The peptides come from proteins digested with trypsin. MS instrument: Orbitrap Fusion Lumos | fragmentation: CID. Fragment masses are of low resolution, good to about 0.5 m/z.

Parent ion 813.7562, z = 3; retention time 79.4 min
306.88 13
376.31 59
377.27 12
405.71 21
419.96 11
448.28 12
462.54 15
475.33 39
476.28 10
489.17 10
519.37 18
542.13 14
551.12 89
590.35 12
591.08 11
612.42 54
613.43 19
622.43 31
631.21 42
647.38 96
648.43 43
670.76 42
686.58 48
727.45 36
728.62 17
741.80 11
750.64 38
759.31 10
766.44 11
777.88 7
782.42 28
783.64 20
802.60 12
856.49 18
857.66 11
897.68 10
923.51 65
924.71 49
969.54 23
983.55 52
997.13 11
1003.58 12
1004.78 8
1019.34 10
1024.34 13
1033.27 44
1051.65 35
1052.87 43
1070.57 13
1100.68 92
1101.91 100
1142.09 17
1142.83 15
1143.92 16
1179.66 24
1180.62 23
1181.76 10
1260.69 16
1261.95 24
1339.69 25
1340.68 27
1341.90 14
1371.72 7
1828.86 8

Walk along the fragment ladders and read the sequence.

The precursor m/z of 813.7562 at charge 3+ translates to a neutral mass of 2438.247 Da.

Here is the y series, read from the C-terminus and starting from water plus a proton (19.018):
y1 376.31: +357.29 = K(+229.16)
y2 475.33: +99.02 = V
y3 612.42: +137.09 = H
y4 727.45: +115.03 = D
y5 856.49: +129.04 = E
y6 1003.58: +147.09 = F
y7 1100.68: +97.10 = P
y8 1260.69: +160.01 = C(+57.02)
Step from the last y ion to MH+: 1178.56 = a gap of unknown composition

Beginning at a proton (1.007), read the b ions from the N-terminus:
b2 448.28: +447.27 = a gap, perhaps A + F, or A + M(+15.99), or M + S, after taking off the terminal +229.16
b3 519.37: +71.09 = A
b4 647.38: +128.01 = Q
b6 923.51: +276.13 = a gap, perhaps E + F, or E + M(+15.99), or L/I + Y
b7 1051.65: +128.14 = Q
b8 1179.66: +128.01 = Q
b9 1339.69: +160.03 = C(+57.02)

That gives [gap 447.27]AQ[gap 276.13]QQC(+57.02)PFEDHVK(+229.16); these steps do not settle the rest.

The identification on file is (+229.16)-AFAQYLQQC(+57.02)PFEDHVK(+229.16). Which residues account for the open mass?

Gap 447.27 -> (+229.16)-AF (447.268)
Gap 276.13 -> YL (276.147)
Peptide mass: 2438.246 Da (calculated).

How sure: 0.99
Peaks accounted for: [(306.88, "y3++"), (376.31, "y1"), (377.27, "y1 isotope"), (405.71, "b5++"), (448.28, "b2"), (475.33, "y2"), (476.28, "y2 isotope"), (519.37, "b3"), (551.12, "y7++"), (590.35, "b8++"), (612.42, "y3"), (613.43, "y3 isotope"), (631.21, "y8++"), (647.38, "b4"), (648.43, "b4 isotope"), (670.76, "b9++"), (727.45, "y4"), (728.62, "y4 isotope"), (759.31, "y10++"), (782.42, "a5"), (856.49, "y5"), (857.66, "y5 isotope"), (923.51, "b6"), (1003.58, "y6"), (1051.65, "b7"), (1100.68, "y7"), (1179.66, "b8"), (1260.69, "y8"), (1339.69, "b9"), (1371.72, "y9-NH3")]